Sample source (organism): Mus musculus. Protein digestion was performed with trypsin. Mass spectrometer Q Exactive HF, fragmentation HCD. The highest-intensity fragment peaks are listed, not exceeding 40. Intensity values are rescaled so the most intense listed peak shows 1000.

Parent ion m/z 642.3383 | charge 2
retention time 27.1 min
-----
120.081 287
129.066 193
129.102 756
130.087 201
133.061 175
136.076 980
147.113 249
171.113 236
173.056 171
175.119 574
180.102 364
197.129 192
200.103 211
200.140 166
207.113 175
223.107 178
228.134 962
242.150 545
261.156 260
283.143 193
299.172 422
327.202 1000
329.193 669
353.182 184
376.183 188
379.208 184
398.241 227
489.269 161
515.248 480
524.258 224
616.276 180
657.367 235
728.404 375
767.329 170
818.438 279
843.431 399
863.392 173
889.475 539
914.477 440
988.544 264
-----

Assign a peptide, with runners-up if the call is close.
GALQADASLQPGR
Reliability: 0.99

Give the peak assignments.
[(129.066, "b2"), (175.119, "y1"), (242.150, "b3"), (283.143, "QPG internal"), (329.193, "y3"), (353.182, "b4-NH3"), (657.367, "y6"), (728.404, "y7"), (843.431, "y8"), (914.477, "y9")]

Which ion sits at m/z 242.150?
The ion b3 gives the peak at m/z 242.150; it corresponds to the first 3 residues (GAL), charge 1+.

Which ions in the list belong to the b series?
b2 and b3.